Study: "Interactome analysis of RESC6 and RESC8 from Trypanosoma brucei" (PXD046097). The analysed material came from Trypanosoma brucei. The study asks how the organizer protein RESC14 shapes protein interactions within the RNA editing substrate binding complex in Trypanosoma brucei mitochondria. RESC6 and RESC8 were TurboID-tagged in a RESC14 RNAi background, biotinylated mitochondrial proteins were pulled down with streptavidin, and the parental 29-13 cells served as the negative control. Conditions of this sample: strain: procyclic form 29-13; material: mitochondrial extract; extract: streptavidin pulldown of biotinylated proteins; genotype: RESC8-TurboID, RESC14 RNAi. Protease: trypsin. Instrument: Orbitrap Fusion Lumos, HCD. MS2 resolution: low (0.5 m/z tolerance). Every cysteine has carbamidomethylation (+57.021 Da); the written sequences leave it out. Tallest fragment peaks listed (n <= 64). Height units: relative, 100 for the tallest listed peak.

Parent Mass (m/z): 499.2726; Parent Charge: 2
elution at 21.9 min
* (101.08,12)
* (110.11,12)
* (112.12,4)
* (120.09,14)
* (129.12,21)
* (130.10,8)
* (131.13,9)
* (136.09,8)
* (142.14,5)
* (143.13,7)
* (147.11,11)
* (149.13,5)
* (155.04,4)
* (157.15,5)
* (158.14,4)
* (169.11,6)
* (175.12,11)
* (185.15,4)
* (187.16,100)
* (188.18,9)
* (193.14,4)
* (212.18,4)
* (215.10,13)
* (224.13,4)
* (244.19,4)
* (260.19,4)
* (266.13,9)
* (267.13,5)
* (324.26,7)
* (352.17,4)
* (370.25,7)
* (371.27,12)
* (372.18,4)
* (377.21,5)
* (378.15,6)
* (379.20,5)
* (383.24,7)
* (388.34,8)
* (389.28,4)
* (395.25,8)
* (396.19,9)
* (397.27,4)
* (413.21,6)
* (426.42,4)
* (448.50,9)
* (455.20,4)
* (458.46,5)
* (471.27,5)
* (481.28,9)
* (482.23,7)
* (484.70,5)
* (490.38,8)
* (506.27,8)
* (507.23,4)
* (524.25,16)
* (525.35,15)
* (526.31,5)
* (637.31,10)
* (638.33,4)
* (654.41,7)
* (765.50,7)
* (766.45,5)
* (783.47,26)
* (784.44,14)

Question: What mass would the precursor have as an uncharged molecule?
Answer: Subtract 1.00728 from the m/z and multiply the result by 2: 996.531 Da.

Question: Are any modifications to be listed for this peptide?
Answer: Nope.

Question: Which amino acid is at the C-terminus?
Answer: Lysine, i.e. K.

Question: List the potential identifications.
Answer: TIEEHQLK - 99%

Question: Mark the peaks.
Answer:
ion	m/z
imm H	110.11
y1-H2O	129.12
y1	147.11
a2	187.16
b2	215.10
y2	260.19
y3-H2O	370.25
y3-NH3	371.27
y3-NH3 M+1	372.18
y3	388.34
b4-H2O	455.20
y4	525.35
y4 M+1	526.31
y5-NH3	637.31
y5-NH3 M+1	638.33
y5	654.41
y6-H2O	765.50
y6	783.47
y6 M+1	784.44

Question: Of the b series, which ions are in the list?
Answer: b2.